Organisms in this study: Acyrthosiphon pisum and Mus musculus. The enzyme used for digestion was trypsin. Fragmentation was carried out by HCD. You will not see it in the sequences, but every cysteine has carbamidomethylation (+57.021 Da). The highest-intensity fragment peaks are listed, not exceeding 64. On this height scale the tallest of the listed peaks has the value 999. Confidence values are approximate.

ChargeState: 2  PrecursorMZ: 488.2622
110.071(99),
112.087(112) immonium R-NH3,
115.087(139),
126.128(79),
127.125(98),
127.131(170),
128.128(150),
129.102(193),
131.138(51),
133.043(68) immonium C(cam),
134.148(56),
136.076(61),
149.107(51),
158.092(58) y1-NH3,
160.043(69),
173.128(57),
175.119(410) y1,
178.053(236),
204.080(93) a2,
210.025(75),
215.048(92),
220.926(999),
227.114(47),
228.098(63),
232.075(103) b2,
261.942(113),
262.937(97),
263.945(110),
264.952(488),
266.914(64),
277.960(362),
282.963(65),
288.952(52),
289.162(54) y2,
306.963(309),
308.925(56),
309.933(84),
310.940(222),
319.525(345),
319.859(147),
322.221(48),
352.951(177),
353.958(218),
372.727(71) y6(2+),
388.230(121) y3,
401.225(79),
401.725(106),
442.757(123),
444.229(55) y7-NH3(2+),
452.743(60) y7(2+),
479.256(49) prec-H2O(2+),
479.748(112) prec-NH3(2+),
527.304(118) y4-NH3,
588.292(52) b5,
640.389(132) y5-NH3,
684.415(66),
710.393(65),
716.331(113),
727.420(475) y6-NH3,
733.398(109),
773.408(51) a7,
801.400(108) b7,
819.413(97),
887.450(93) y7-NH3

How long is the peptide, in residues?
A total of 8 residues.

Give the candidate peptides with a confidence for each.
ACSLRVNR
Confidence: 99%
Runners-up: none found

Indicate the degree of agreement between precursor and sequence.
Calculated m/z: 488.2613; error: +1.9 ppm.

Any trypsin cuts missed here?
1, located after R5.

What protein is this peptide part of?
COMM domain-containing protein 4 (Commd4, Q9CQ02, Mus musculus), residues 123 to 130.

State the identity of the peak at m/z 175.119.
The peak at m/z 175.119 is the ion y1, which here means the last residue (R), charge 1+.